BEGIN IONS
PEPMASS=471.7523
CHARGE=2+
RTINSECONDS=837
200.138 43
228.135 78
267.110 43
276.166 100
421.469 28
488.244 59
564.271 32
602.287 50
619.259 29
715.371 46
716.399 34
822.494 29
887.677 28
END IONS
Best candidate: LNINPDTR [99%]
PTMs: none | Chemical formula: C39H67N13O14 | Precursor error: -3.2 ppm | Intensity explained: 63% | Backbone bonds with an ion: 4 of 7 | Protein: Small ribosomal subunit protein uS13 (rpsM, A0A4P9C8H4) | Protein positions: 37-44 | Species: Eubacterium maltosivorans | Peptide ends: one end was not made by the enzyme | Order not shown by the fragments: L1-N2, P5-D6, T7-R8
Fragment annotation:
y2: 276.166
b2: 228.135
y4: 488.244
y5: 602.287
y6: 715.371
a2: 200.138

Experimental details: This sample is of Eubacterium maltosivorans origin. Sample conditions: material: cells; medium: basal medium with 2.5 g/L peptone and 2.5 g/L yeast extract; treatment: carnitine; dose: 20 mM; time: late exponential phase. The enzyme used for digestion was trypsin. The instrument in this experiment was Orbitrap Exploris 480; ions were fragmented by HCD.